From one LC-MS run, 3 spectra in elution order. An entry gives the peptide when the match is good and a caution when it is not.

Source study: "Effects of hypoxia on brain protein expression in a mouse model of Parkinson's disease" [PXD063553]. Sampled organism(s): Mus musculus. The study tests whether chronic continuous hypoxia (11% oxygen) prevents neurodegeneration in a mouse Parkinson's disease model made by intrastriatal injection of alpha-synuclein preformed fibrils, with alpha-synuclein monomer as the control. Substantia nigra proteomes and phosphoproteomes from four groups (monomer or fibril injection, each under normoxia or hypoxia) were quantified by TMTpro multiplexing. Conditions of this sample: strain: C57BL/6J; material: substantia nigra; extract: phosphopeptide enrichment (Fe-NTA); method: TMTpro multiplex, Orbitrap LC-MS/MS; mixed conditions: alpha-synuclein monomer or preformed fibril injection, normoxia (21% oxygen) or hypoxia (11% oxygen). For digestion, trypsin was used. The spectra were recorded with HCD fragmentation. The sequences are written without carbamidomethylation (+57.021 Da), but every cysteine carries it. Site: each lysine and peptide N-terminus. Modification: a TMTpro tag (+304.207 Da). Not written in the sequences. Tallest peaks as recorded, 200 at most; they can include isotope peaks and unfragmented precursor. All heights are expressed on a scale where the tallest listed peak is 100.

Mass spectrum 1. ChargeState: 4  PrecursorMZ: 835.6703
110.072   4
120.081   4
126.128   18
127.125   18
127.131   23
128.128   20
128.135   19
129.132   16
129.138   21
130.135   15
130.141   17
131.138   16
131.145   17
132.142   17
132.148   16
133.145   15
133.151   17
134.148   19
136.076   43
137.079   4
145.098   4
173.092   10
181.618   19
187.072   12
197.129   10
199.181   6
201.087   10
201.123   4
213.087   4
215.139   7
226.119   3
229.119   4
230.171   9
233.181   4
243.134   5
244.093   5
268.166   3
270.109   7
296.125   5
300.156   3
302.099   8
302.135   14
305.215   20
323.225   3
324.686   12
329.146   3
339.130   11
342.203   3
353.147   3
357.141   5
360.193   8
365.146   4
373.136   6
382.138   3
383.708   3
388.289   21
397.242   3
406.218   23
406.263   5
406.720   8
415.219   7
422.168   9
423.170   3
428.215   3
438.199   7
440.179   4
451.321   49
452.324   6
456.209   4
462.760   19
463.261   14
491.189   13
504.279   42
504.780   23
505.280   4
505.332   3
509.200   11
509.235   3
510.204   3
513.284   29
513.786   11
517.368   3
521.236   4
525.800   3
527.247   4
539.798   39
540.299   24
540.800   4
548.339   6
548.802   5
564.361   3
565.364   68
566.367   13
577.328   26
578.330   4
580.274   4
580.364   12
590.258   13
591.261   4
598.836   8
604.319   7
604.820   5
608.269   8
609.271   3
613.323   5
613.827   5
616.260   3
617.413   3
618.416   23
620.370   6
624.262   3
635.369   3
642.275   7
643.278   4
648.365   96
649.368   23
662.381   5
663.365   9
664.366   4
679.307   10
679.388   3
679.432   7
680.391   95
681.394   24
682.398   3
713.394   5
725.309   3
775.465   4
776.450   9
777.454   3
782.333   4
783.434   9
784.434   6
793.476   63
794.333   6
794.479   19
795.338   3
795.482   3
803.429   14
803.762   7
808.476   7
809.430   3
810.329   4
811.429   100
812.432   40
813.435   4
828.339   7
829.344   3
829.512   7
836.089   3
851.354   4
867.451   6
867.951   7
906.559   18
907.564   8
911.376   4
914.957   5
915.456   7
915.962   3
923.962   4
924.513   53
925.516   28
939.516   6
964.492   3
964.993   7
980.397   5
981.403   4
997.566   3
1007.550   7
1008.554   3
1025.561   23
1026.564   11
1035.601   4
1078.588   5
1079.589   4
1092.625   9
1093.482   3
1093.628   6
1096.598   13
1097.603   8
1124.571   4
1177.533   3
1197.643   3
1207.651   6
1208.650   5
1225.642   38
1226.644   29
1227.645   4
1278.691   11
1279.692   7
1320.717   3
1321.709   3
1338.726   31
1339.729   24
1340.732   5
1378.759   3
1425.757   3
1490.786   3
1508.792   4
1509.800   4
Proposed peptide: TGNAYLTAELST(+79.97)PDGSVADGEILDNK
Estimated confidence: moderate, 70%
Other contenders: TGNAYLTAELS(+79.97)TPDGSVADGEILDNK (very low, 25%)
Positional isomers that this scan does not fully resolve.
Neutral mass: 3338.652 Da
Peak labels, taking the likeliest candidate:
126.128,reporter ion
127.125,reporter ion
127.131,reporter ion
128.128,reporter ion
128.135,reporter ion
129.132,reporter ion
129.138,reporter ion
130.135,reporter ion
130.141,reporter ion
131.138,reporter ion
131.145,reporter ion
132.142,reporter ion
132.148,reporter ion
133.145,reporter ion
133.151,reporter ion
134.148,reporter ion
136.076,imm Y
137.079,imm Y isotope
145.098,TA-CO internal
173.092,TA internal
187.072,AD internal
197.129,LT-H2O internal
201.087,AE internal
201.123,LS internal
213.087,PD internal
215.139,LT internal
229.119,LD internal
243.134,EL internal
244.093,ADG internal
270.109,PDG internal
300.156,GEI internal
302.099,DGE internal
302.135,TAE internal
305.215,intact tag
342.203,ILD internal
357.141,PDGS internal
373.136,ADGE internal
382.138,LST(+79.97) internal
397.242,y4 2+
406.263,b1
415.219,LTAE internal
451.321,y1
452.324,y1 isotope
456.209,PDGSV internal
527.247,PDGSVA internal
548.339,y2-NH3
565.364,y2
566.367,y2 isotope
577.328,b3
578.330,b3 isotope
620.370,a4
648.365,b4
649.368,b4 isotope
662.381,y3-H2O
663.365,y3-NH3
664.366,y3-NH3 isotope
680.391,y3
681.394,y3 isotope
682.398,y3 2nd isotope
775.465,y4-H2O
776.450,y4-NH3
777.454,y4-NH3 isotope
783.434,a5
784.434,a5 isotope
793.476,y4
794.479,y4 isotope
795.482,y4 2nd isotope
811.429,b5
812.432,b5 isotope
813.435,b5 2nd isotope
867.451,y14 2+
867.951,y14 2+ isotope
906.559,y5
907.564,y5 isotope
924.513,b6
925.516,b6 isotope
997.566,a7
1007.550,b7-H2O
1008.554,b7-H2O isotope
1025.561,b7
1026.564,b7 isotope
1035.601,y6
1078.588,b8-H2O
1079.589,b8-H2O isotope
1092.625,y7
1093.628,y7 isotope
1096.598,b8
1097.603,b8 isotope
1197.643,a9
1207.651,y8
1208.650,y8 isotope
1225.642,b9
1226.644,b9 isotope
1227.645,b9 2nd isotope
1278.691,y9
1279.692,y9 isotope
1320.717,b10-H2O
1321.709,b10-H2O isotope
1338.726,b10
1339.729,b10 isotope
1340.732,b10 2nd isotope
1425.757,b11
1508.792,b12-H3PO4
1509.800,b12-H3PO4 isotope

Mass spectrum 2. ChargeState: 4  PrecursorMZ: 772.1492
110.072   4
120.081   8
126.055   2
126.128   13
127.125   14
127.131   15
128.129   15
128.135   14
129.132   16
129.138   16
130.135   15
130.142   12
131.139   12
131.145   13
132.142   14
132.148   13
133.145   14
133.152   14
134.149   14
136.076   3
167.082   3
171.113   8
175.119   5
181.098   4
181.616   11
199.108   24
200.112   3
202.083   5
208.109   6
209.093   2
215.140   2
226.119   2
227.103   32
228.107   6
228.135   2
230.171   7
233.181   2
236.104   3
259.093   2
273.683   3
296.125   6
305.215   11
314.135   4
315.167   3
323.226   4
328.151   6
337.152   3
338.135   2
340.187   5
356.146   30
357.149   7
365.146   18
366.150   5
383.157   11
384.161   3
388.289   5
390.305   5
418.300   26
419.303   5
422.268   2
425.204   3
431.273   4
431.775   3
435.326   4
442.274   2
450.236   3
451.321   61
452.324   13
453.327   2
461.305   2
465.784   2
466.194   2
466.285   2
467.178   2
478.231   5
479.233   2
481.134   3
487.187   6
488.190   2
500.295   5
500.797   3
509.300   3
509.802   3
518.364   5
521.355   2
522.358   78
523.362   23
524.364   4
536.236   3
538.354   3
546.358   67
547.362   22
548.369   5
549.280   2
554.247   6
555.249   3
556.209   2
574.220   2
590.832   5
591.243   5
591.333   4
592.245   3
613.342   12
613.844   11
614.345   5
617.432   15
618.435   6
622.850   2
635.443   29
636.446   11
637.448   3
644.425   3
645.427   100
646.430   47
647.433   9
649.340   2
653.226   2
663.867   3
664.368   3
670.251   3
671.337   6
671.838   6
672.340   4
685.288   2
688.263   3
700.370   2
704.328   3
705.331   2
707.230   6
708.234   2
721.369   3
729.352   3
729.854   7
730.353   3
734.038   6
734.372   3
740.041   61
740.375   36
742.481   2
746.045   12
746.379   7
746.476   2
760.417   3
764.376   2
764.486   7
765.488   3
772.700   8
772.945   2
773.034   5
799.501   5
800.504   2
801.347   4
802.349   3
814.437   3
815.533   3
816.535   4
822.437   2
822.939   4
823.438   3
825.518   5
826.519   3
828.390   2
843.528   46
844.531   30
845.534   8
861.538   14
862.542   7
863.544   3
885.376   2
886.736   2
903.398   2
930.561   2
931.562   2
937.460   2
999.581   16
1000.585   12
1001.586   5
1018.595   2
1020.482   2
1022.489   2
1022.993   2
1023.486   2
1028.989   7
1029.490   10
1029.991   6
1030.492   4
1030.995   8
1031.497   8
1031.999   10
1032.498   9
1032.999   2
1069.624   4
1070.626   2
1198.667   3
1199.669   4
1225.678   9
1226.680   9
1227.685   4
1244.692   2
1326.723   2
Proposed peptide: LQVPTPEEMSNLTPESS(+79.97)PELAK
Estimated confidence: high, 85%
Other contenders: LQVPTPEEMSNLTPES(+79.97)SPELAK (very low, 15%)
Positional isomers that this scan does not fully resolve.
Modifications: phosphorylation on S17
Neutral mass: 3084.568 Da
Peak labels, taking the likeliest candidate:
126.128,reporter ion
127.125,reporter ion
127.131,reporter ion
128.129,reporter ion
128.135,reporter ion
129.132,reporter ion
129.138,reporter ion
130.135,reporter ion
130.142,reporter ion
131.139,reporter ion
131.145,reporter ion
132.142,reporter ion
132.148,reporter ion
133.145,reporter ion
133.152,reporter ion
134.149,reporter ion
171.113,PT-CO internal
181.098,PT-H2O internal
199.108,PT internal
200.112,PT internal isotope
202.083,SN internal
209.093,PE-H2O internal
215.140,LT internal
227.103,PE internal
228.107,PE internal isotope
228.135,QV internal
259.093,EE internal
296.125,PES-H2O internal
305.215,intact tag
314.135,PES internal
315.167,SNL internal
328.151,TPE internal
338.135,PEE-H2O internal
340.187,PEL internal
356.146,PEE internal
357.149,PEE internal isotope
390.305,a1
418.300,b1
419.303,b1 isotope
422.268,y5-H2O 2+
425.204,PTPE internal
431.273,y5 2+
431.775,y5 2+ isotope
451.321,y1
452.324,y1 isotope
453.327,y1 2nd isotope
465.784,y6-H3PO4 2+
466.285,y6-H3PO4 2+ isotope
481.134,PESS(+79.97) internal
487.187,PEEM internal
488.190,PEEM internal isotope
509.300,y7-H3PO4 2+
509.802,y7-H3PO4 2+ isotope
518.364,a2
522.358,y2
523.362,y2 isotope
524.364,y2 2nd isotope
546.358,b2
547.362,b2 isotope
548.369,b2 2nd isotope
549.280,y7-H2O 2+
554.247,PTPEE internal
555.249,PTPEE internal isotope
574.220,PEEMS internal
617.432,a3
618.435,a3 isotope
635.443,y3
636.446,y3 isotope
637.448,y3 2nd isotope
645.427,b3
646.430,b3 isotope
647.433,b3 2nd isotope
671.337,y9 2+
671.838,y9 2+ isotope
672.340,y9 2+ 2nd isotope
685.288,PTPEEM internal
688.263,PEEMSN internal
707.230,PESS(+79.97)PE internal
708.234,PESS(+79.97)PE internal isotope
742.481,b4
746.476,y4-H2O
764.486,y4
765.488,y4 isotope
815.533,a5
825.518,b5-H2O
826.519,b5-H2O isotope
843.528,b5
844.531,b5 isotope
845.534,b5 2nd isotope
861.538,y5
862.542,y5 isotope
863.544,y5 2nd isotope
930.561,y6-H3PO4
931.562,y6-H3PO4 isotope
1069.624,b7
1070.626,b7 isotope
1198.667,b8
1199.669,b8 isotope

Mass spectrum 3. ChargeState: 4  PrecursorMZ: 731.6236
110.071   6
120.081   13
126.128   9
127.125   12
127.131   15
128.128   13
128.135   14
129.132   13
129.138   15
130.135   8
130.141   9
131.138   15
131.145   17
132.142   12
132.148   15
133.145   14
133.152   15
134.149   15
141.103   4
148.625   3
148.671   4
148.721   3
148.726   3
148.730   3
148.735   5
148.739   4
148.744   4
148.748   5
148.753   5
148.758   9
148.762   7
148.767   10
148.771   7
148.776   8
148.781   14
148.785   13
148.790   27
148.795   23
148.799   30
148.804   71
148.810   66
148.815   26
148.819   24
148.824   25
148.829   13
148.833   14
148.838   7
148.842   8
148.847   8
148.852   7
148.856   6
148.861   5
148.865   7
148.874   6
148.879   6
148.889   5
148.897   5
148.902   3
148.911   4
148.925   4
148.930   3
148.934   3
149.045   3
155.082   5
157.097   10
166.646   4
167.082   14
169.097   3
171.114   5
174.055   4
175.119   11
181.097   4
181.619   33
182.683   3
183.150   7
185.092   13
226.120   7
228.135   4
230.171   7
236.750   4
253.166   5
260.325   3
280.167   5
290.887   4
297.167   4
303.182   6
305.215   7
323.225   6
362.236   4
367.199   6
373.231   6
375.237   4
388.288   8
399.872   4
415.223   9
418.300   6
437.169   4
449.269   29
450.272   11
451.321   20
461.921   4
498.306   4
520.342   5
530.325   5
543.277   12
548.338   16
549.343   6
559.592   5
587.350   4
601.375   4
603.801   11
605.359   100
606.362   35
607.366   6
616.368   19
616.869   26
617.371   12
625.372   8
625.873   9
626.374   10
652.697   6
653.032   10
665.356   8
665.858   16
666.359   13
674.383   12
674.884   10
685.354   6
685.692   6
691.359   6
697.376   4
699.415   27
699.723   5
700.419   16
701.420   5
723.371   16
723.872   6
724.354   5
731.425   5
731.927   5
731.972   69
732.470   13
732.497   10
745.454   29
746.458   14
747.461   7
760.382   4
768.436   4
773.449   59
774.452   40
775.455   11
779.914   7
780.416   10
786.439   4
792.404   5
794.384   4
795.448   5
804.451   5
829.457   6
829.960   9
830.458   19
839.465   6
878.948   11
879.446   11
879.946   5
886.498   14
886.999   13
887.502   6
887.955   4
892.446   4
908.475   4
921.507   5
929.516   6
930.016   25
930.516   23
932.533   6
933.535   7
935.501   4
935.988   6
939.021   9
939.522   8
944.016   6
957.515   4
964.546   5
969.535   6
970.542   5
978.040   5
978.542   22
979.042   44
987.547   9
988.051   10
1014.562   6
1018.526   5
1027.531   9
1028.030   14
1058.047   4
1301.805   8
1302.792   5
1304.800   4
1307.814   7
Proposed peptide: GSVGPAPS(+79.97)LSELDLRPPS(+79.97)PINLSR
Estimated confidence: low, 50%
Other contenders: GSVGPAPSLS(+79.97)ELDLRPPS(+79.97)PINLSR (low, 40%)
Positional isomers that this scan does not fully resolve.
Neutral mass: 2922.465 Da
Peak labels, taking the likeliest candidate:
126.128,reporter ion
127.125,reporter ion
127.131,reporter ion
128.128,reporter ion
128.135,reporter ion
129.132,reporter ion
129.138,reporter ion
130.135,reporter ion
130.141,reporter ion
131.138,reporter ion
131.145,reporter ion
132.142,reporter ion
132.148,reporter ion
133.145,reporter ion
133.152,reporter ion
134.149,reporter ion
175.119,y1
226.120,GPA internal
305.215,intact tag
362.236,b1
375.237,y3
449.269,b2
450.272,b2 isotope
498.306,LDLR internal
520.342,a3
530.325,b3-H2O
548.338,b3
549.343,b3 isotope
587.350,b4-H2O
605.359,b4
606.362,b4 isotope
607.366,b4 2nd isotope
616.368,y11-H3PO4 2+
616.869,y11-H3PO4 2+ isotope
617.371,y11-H3PO4 2+ 2nd isotope
665.356,y11 2+
699.415,y6
700.419,y6 isotope
701.420,y6 2nd isotope
745.454,a6
746.458,a6 isotope
747.461,a6 2nd isotope
768.436,y7-H3PO4
773.449,b6
774.452,b6 isotope
775.455,b6 2nd isotope